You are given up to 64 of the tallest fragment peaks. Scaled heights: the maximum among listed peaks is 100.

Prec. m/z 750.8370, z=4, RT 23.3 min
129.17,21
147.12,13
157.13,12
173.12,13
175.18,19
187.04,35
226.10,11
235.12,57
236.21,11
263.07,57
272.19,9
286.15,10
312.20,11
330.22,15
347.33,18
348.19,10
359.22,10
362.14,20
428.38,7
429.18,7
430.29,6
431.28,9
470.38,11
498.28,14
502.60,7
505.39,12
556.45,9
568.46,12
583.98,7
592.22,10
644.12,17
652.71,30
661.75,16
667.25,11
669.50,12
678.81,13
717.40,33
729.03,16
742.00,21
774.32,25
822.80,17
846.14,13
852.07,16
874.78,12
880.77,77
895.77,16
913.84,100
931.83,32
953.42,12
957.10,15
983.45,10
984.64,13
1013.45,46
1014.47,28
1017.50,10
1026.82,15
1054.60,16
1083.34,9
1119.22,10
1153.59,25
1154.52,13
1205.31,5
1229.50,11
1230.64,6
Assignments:
- y1-H2O+, 129.17
- y1+, 147.12
- a2+, 235.12
- b2+, 263.07
- y7++, 359.22
- b3+, 362.14
- y4-NH3+ or b4-H2O+, 431.28
- y10++, 502.60
- y5+, 505.39
- y20+++, 678.81
- y7+, 717.40
- y15++, 774.32
- y26+++ or b26+++, 880.77
- y18++, 895.77
- y27+++, 913.84
- y19++, 953.42
- y20++, 1017.50
- y21++, 1083.34
- y12-H2O+, 1229.50
Candidate: MMVSSGDKMEDATANGQEDSKAPDGSTLK (confidence 99%)
Modifications: none | Formula: C119H198N34O50S3 | Calculated monoisotopic mass: 2999.3158 Da | Matched intensity: 43% | Cleavages seen: 11 of 28 | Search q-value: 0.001 | Precursor neutral mass: 2999.319 Da

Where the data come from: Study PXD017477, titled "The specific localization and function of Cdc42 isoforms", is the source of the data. The origin of the sample is Homo sapiens. The study asks whether the two splice isoforms of CDC42, the ubiquitous (CDC42u) and the brain isoform (CDC42b), bind different partners. GFP-tagged constitutively active forms of each isoform, and a GFP-only control, were expressed in HEK cells and pulled down with GFP-Trap beads. Co-precipitated proteins were identified by LC-MS/MS with 4 replicates per condition. Sample details: strain: HEK; material: cell lysate; extract: GFP-Trap immunoprecipitation, on-bead trypsin/LysC digest; time: 2 days after transfection. Enzyme: trypsin. Instrument and fragmentation method: Orbitrap Fusion, HCD. The fragment scans are low resolution (about ±0.5 m/z).